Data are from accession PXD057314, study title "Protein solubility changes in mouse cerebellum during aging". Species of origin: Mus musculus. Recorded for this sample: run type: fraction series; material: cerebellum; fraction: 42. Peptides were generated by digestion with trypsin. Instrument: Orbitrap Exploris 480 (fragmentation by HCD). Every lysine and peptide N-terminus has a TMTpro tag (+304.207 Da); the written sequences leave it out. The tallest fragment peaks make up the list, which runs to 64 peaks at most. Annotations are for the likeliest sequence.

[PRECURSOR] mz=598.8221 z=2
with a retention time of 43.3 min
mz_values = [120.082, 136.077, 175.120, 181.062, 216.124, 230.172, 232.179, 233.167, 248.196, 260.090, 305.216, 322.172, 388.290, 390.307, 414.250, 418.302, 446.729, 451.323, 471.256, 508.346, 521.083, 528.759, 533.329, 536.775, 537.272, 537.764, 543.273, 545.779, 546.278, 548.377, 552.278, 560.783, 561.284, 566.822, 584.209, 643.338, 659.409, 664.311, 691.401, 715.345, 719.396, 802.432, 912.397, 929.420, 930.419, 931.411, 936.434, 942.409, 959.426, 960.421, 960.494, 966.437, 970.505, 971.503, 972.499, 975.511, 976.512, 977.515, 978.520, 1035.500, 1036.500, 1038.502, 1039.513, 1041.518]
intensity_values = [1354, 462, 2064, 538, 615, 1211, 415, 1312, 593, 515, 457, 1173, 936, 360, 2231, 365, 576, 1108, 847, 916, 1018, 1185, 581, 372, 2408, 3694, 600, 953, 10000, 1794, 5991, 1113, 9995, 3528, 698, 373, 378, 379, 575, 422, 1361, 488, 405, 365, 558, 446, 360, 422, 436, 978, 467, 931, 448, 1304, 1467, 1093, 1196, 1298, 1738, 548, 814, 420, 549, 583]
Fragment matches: 175.120 y1 +R | 664.311 y6 | 418.302 b1 +I | 533.329 b2 +D | 719.396 b4 +AD | 414.250 y4-CH4SO | 715.345 y7-CH4SO | 802.432 b5-CH4SO | 390.307 a1 | 691.401 a4 | 566.822 prec-CH4SO++ | 305.216 tag ion
Peptide: IDADM(+15.99)VGR
Conf.: 80%
Other candidates: LDDM(+15.99)INR (confidence 5%)
Another sequence also explains some of the peaks.
Measured neutral mass: 1195.630 Da